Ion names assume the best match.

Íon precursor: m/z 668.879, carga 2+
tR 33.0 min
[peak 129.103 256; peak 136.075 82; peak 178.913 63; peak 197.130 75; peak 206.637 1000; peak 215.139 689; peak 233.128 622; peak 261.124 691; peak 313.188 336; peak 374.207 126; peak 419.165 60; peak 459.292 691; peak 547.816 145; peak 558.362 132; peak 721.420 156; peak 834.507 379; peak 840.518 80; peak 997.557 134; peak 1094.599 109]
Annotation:
ion	m/z
y1-H2O	129.103
Y immonium	136.075
internal-VP	197.130
a2	215.139
internal-PY-CO	233.128
internal-PY	261.124
internal-PSK	313.188
internal-IPY	374.207
y4	459.292
y9++	547.816
y5	558.362
y6	721.420
y7	834.507
y8	997.557
Plausible peptides:
  EIPYIYVPSKK, probability 0.99
Elemental formula: C65H101N13O17
Calculated monoisotopic mass: 1335.7438 Da
Bonds covered: 6 of 10
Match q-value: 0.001
Protein match: Large ribosomal subunit protein eL8 (rpl7ae, Q8U160)
Position in protein: 74-84

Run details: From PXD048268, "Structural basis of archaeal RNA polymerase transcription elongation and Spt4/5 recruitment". Biological source: Pyrococcus furiosus. His-tag pulldown on MagneHis beads from lysed cells, acetone precipitation, SDS-PAGE with 23 gel slices, in-gel trypsin digestion, C18 nanoLC, Q Exactive HF DDA Top30; Mascot-merged results per lane. The sample: material: His-tag affinity eluate from cell lysate; genotype: His-tagged rpoD (RNA polymerase subunit D); treatment: pulldown bait: His-tagged RNA polymerase; time: 12 hours growth; medium: half-strength SME with yeast extract, peptone, pyruvate; setting: 95 °C, anaerobic. Proteolytic enzyme: trypsin. The mass spectrometer used for acquisition was Q Exactive HF.